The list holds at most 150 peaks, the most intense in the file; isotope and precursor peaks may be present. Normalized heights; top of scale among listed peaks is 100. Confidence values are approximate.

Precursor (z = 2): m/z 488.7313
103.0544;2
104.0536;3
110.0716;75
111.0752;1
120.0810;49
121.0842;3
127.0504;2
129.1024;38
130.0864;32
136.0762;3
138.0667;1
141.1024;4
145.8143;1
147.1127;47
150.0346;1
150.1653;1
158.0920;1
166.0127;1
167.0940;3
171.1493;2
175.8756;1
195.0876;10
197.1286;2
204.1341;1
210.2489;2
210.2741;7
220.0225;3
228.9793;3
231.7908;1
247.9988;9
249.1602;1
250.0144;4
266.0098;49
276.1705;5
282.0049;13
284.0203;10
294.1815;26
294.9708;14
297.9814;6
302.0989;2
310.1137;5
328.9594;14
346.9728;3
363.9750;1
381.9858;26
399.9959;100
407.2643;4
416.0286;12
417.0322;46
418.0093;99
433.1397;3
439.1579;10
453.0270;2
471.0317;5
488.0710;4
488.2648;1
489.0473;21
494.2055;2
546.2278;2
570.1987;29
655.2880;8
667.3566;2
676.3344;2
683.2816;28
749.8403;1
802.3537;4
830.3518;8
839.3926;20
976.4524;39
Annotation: 147.1127 y1 +K; 294.1815 y2 +F; 407.2643 y3 +L; 667.3566 y5 +EM; 839.3926 y7 +GD; 195.0876 b2 +HG; 310.1137 b3 +D; 439.1579 b4 +E; 570.1987 b5 +M; 683.2816 b6 +L; 830.3518 b7 +F; 129.1024 y1-H2O; 130.0864 y1-NH3; 276.1705 y2-H2O; 167.0940 a2; 655.2880 a6; 802.3537 a7; 976.4524 precursor; 302.0989 int GDE; 433.1397 int GDEM; 104.0536 immonium M; 110.0716 immonium H; 120.0810 immonium F; 111.0752 immonium H isotope; 121.0842 immonium F isotope
Peptide: HGDEMLFK
Reliability: very strong
Modified residues: none
Monoisotopic mass: 975.4484 Da
Precursor mass error: -0.4 ppm
Intensity explained: 48%
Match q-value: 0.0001
Organism: Bacillus subtilis

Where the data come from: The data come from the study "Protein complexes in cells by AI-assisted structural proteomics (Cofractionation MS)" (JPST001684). Organism of origin: Bacillus subtilis subsp. subtilis str. 168. Recorded for this sample: strain: 168. Proteolytic enzyme: trypsin. Source instrument: Q Exactive.